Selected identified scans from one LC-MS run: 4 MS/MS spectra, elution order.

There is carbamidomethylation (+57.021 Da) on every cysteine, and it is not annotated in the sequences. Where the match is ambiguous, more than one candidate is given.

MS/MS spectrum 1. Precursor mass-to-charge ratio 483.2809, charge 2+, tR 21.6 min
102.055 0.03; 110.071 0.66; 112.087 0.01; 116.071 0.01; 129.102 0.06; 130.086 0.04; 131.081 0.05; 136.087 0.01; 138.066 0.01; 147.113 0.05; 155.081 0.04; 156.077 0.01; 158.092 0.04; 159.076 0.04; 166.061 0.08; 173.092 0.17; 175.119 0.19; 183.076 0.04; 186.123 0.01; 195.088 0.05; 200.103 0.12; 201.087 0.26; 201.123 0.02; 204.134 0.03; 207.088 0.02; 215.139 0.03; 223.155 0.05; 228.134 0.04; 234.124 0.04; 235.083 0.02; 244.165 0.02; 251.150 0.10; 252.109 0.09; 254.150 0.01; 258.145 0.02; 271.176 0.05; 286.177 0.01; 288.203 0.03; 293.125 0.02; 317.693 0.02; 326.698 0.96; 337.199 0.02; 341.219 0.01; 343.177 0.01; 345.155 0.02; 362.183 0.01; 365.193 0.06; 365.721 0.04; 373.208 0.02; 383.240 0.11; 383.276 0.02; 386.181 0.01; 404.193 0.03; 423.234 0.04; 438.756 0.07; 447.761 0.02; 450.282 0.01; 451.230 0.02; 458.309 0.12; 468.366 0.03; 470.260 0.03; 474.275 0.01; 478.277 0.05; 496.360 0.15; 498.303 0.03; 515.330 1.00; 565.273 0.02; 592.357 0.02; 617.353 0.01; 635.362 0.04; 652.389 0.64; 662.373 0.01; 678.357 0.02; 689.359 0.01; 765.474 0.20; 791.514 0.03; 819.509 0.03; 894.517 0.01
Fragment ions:
110.071,imm H
112.087,imm R-NH3
158.092,y1-NH3
173.092,a2
175.119,y1
183.076,b2-H2O
195.088,int(HG)
201.087,b2
223.155,int(IH-CO)
228.134,int(GGI)
251.150,int(IH)
252.109,int(HGG)
271.176,y2-NH3
286.177,a3
288.203,y2
326.698,y6++
341.219,int(GGIL)
365.193,int(IHGG)
383.240,y7++
383.276,y3-H2O
423.234,a4
447.761,y8++
451.230,b4
458.309,y4
474.275,p-H2O++
498.303,y5-NH3
515.330,y5
565.273,b6
635.362,y6-NH3
652.389,y6
678.357,b7
765.474,y7
894.517,y8
Call: AQ[Deamidated]IHGGILR (0.99)
Bonds covered: 8 of 8
From protein: Basement membrane-specific heparan sulfate proteoglycan core protein (HSPG2, P98160)
Taxon: Homo sapiens

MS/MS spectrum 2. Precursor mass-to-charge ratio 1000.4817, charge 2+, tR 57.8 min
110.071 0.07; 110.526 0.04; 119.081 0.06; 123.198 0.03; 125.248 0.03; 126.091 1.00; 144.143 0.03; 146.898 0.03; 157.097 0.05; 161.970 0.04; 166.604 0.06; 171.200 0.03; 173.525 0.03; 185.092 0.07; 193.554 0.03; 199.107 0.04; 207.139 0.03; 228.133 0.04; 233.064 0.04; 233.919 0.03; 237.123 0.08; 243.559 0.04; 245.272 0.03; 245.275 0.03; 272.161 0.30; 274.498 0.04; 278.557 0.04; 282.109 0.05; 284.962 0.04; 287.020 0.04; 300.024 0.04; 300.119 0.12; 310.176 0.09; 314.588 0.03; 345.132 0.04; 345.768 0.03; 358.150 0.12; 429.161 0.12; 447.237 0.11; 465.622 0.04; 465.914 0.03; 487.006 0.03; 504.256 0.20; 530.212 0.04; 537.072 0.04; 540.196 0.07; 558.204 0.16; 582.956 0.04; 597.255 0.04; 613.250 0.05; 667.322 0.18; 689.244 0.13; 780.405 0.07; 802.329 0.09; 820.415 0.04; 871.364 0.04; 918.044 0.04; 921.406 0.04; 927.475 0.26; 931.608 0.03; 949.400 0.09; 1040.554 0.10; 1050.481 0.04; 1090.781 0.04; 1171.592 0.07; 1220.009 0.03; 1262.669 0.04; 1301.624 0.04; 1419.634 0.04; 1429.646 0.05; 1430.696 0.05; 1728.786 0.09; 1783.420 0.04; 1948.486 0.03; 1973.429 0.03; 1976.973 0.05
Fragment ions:
110.071,imm H
272.161,b2
282.109,int(PSD-H2O)
300.119,int(PSD)
310.176,y2
358.150,int(YGH)
429.161,int(PSDE)
447.237,y3
504.256,y4
558.204,int(PSDEE)
667.322,y5
689.244,int(PSDEEM)
780.405,y6
927.475,y7
1040.554,y8
1171.592,y9
1728.786,y14
Call: [Acetyl]-TKPSDEEMLFIYGHYK (0.99)
Bonds covered: 9 of 15
From protein: Acyl-CoA-binding protein (DBI, P07108)
Taxon: Homo sapiens

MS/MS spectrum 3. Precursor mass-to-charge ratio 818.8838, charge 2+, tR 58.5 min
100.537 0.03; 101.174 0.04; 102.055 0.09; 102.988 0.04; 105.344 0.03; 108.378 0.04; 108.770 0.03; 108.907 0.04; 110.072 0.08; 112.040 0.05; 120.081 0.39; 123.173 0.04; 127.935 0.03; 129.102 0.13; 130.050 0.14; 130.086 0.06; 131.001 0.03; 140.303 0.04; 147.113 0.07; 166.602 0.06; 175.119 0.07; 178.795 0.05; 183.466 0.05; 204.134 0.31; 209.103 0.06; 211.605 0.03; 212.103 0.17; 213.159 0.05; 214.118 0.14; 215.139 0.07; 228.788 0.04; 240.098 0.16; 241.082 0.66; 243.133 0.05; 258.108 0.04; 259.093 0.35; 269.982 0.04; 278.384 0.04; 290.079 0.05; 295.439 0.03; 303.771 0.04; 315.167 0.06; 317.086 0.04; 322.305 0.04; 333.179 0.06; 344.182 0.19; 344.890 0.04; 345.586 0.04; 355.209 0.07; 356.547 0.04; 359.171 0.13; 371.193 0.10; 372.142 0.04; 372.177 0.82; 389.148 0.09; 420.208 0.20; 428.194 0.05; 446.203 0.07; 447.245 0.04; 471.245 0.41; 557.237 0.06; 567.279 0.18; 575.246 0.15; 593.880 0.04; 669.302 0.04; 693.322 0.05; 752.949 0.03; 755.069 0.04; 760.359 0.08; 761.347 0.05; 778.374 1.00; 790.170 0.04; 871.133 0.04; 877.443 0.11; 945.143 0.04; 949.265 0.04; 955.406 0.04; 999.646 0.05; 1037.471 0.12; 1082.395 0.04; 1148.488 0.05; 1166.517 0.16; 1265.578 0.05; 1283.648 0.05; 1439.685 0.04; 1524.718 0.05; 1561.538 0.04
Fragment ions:
102.055,imm E
120.081,imm F
129.102,y1-H2O
130.086,y1-NH3
147.113,y1
204.134,y2
315.167,y3-H2O
333.179,y3
359.171,int(PNF)
389.148,int(VEC)
420.208,y4
446.203,int(PNFS)
567.279,y5
575.246,y10-NH3++
760.359,y7-H2O
761.347,y7-NH3
778.374,y7
877.443,y8
1037.471,y9
1166.517,y10
1265.578,y11
Call: [Carbamyl]-SQLVECVPNFSEGK (0.90)
Bonds covered: 10 of 13
From protein: Formimidoyltransferase-cyclodeaminase (FTCD, O95954)
Taxon: Homo sapiens

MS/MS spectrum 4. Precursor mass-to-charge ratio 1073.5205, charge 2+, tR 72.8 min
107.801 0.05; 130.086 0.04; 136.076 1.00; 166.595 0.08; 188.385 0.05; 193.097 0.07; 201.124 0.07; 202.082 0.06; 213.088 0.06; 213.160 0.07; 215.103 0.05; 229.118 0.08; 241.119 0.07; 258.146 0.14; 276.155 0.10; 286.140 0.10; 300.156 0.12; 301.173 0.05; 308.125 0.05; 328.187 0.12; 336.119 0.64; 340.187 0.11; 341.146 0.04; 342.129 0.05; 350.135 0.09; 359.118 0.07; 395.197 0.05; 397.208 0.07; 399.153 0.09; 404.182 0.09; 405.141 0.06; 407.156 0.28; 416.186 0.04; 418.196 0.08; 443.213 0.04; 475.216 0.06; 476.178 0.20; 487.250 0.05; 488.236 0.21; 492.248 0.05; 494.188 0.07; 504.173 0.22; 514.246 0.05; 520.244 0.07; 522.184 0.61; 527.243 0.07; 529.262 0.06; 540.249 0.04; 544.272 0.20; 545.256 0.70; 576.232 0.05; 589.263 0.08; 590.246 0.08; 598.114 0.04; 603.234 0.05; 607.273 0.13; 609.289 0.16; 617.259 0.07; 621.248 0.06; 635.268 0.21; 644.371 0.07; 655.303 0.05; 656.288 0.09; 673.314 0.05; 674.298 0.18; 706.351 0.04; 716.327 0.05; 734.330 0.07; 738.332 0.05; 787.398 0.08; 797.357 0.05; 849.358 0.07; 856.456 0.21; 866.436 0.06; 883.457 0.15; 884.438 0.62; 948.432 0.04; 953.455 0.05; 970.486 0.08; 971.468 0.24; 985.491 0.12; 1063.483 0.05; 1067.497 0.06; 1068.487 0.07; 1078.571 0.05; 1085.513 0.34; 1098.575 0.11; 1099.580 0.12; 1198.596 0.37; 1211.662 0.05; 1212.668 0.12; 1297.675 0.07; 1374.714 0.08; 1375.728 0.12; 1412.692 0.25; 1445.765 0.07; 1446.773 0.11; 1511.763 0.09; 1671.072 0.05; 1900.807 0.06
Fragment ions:
130.086,y1-NH3
136.076,imm Y
201.124,int(DI-CO)
202.082,int(NS)
213.088,int(PD)
213.160,int(IV)
215.103,int(VD)
229.118,int(DI)
258.146,y2-H2O
276.155,y2
300.156,int(ADI)
308.125,a3
328.187,int(DIV)
336.119,b3
340.187,int(PLE)
342.129,int(PDQ[Deamidated])
350.135,int(YAD)
397.208,int(PLEG)
399.153,int(EGPD)
407.156,b4
443.213,int(DIVD)
488.236,y4
494.188,a5
504.173,b5-H2O
522.184,b5
527.243,y5-H2O
545.256,y5
607.273,a6
609.289,int(PLEGPD)
617.259,b6-H2O
635.268,b6
656.288,y6-H2O
674.298,y6
716.327,b7-H2O
734.330,b7
849.358,b8
884.438,y8
948.432,b9
953.455,y9-H2O
971.468,y9
1067.497,y10-H2O
1068.487,y10-NH3
1085.513,y10
1198.596,y11
1297.675,y12
1412.692,y13
1511.763,y14
Call: DGYADIVDVLNSPLEGPDQ[Deamidated]K (0.99)
Bonds covered: 14 of 19

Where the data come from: The biological material was derived from Homo sapiens. Conditions of this sample: clinical group: histologically normal; time: adult; material: kidney; extract: basic reversed-phase peptide fractionation; method: basic reversed-phase fractionation, LTQ Orbitrap Velos; fraction: 10. Digested with trypsin. Fragmentation was done with HCD.